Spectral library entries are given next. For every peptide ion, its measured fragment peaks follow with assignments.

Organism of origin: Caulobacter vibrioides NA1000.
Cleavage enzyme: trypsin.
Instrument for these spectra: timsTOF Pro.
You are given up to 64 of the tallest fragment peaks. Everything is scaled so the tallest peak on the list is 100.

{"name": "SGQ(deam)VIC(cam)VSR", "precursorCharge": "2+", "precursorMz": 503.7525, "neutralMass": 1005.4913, "mass_to_charge": [246.105,262.149,274.101,274.109,276.164,310.146,324.186,343.191,345.175,352.455,355.097,372.184,373.080,373.171,374.070,381.244,387.699,391.121,394.630,399.151,402.055,418.200,422.716,423.110,434.845,438.186,442.173,442.233,450.251,468.238,472.741,473.203,484.203,486.252,487.246,490.193,497.284,499.070,517.254,521.248,522.237,533.207,549.276,555.301,556.315,595.501,600.147,628.279,632.367,634.332,634.388,635.319,700.221,733.402,734.363,734.386,746.357,847.386,847.411,862.451,864.392,864.453,920.449,1007.430], "rel_int": [4,13,36,10,3,3,3,3,7,4,3,11,4,17,5,3,3,3,3,3,6,3,4,4,4,3,4,3,3,6,3,4,3,4,3,4,5,4,4,90,32,3,3,5,4,3,3,4,3,100,3,76,3,52,5,37,8,6,7,10,4,3,3,11], "label": ["a3","y2","b3","","","","","","a4","","","","","b4","","","","","","","","","y7-H2O++","","","","","","","b5-H2O","","","","b5","","","","","","y4","","","","","","","","b6-H2O","","y5","","","","y6","","","","","","y7","","","",""]}
Assignment confidence: 99%